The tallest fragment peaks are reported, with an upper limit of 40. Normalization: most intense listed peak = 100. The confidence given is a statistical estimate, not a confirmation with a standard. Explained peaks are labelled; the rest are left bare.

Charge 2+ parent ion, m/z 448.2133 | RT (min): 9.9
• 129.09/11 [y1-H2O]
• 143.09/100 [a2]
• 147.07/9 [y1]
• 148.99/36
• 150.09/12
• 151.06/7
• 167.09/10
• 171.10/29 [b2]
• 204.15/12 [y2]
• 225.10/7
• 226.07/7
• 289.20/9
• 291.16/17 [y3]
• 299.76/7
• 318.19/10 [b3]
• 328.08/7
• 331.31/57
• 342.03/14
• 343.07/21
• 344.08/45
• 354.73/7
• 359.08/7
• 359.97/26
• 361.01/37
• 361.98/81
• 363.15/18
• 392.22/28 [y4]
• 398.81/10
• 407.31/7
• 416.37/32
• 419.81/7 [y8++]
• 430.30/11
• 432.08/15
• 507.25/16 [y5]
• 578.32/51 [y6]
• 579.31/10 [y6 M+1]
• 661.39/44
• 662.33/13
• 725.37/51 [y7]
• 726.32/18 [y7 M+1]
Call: GLM[+15.9949]ADTSGK
Confidence: very high, 99%
Modifications: oxidation on M3; Monoisotopic mass: 894.4117 Da; Protein's organism: Ruminiclostridium cellulolyticum; Observed mass: 894.412 Da; Order not shown by the fragments: none

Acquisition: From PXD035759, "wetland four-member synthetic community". Conditions of this sample: organism: Ruminiclostridium cellulolyticum + Desulfovibrio vulgaris + Methanospirillum hungatei + Methanosaeta concilii; strain: H10 + Hildenborough + JF-1 + GP6; material: cells (quad-culture cell pellet); medium: modified VM medium with 10 g/L cellulose. Enzyme used for proteolysis: trypsin. Spectra from LTQ Orbitrap Elite, fragmentation method HCD. Fragment tolerance: 0.5 m/z.